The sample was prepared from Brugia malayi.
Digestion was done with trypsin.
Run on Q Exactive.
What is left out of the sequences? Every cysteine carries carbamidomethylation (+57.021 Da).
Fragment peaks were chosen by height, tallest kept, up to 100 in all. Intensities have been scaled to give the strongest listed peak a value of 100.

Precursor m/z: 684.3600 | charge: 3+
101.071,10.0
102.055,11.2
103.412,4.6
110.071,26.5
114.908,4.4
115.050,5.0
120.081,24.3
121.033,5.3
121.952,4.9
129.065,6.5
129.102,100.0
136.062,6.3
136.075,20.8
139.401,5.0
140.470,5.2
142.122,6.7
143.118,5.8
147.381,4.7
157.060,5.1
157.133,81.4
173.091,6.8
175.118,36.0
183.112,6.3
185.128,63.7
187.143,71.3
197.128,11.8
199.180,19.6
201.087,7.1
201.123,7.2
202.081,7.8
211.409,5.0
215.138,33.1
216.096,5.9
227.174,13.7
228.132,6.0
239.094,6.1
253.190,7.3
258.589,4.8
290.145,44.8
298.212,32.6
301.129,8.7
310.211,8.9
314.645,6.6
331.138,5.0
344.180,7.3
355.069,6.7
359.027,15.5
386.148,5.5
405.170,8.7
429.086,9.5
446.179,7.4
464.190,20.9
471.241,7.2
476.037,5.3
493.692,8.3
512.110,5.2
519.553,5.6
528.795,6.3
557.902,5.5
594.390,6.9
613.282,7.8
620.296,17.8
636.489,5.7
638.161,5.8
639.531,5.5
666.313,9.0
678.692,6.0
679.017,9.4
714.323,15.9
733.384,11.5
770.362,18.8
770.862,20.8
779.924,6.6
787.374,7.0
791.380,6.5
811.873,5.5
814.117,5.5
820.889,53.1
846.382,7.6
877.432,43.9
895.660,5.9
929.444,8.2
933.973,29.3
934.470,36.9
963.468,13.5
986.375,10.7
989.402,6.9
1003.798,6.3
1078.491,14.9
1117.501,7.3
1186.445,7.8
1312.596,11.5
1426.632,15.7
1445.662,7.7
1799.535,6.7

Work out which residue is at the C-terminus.
Arginine [R].

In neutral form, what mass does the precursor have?
2050.058 Da; that is (m/z − 1.00728) times 3.

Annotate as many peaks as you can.
102.055 imm. E | 120.081 imm. F | 157.133 a2 | 175.118 y1 | 185.128 b2 | 290.145 y2 | 298.212 b3 | 344.180 int TEL | 405.170 y3 | 613.282 y10++ | 620.296 y5 | 733.384 y6 | 770.362 y13++ | 770.862 y13++ isotope | 811.873 y14-H2O++ | 820.889 y14++ | 877.432 y15++ | 933.973 y16++ | 934.470 y16++ isotope | 963.468 y8 | 1078.491 y9 | 1312.596 y11 | 1426.632 y12

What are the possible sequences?
AIIITINSFDTELSKDDR
Confidence: confident

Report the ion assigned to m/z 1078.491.
What appears at m/z 1078.491 is y9, namely the last 9 residues (DTELSKDDR), charge 1+.